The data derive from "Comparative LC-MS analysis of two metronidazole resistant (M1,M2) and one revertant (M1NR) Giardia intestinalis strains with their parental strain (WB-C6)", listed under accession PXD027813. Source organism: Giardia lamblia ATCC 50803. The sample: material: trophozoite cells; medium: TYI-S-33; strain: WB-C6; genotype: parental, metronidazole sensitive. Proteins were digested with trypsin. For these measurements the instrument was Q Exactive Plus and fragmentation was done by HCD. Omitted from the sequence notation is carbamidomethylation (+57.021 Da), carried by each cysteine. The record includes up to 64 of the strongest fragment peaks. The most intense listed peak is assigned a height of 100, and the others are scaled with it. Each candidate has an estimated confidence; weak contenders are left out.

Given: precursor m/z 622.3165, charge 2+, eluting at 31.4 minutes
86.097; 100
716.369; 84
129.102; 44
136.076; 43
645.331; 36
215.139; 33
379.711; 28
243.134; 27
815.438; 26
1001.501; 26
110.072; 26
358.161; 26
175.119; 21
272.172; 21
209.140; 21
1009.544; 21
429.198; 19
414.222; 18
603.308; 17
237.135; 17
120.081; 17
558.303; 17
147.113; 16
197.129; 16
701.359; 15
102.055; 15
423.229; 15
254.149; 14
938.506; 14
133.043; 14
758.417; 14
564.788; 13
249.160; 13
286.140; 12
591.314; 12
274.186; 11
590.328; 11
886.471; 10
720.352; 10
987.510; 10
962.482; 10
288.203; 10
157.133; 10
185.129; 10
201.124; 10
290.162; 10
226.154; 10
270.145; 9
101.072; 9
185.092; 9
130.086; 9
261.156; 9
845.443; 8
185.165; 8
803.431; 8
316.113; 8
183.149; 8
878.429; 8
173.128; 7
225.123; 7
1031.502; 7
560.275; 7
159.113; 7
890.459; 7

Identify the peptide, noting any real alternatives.
LEDAVASGAASPR
Estimated confidence: 99%
Other possibilities: n/a

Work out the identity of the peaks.
86.10 imm(L/I) | 102.06 imm(E) | 175.12 y1+ | 185.09 int(SP) | 215.14 a2+ | 225.12 b2-H2O+ | 243.13 b2+ | 272.17 y2+ | 286.14 int(DAV) | 316.11 int(EDA) | 358.16 b3+ | 429.20 b4+ | 558.30 y6+ | 645.33 y7+ | 716.37 y8+ | 815.44 y9+ | 886.47 y10+ | 1001.50 y11+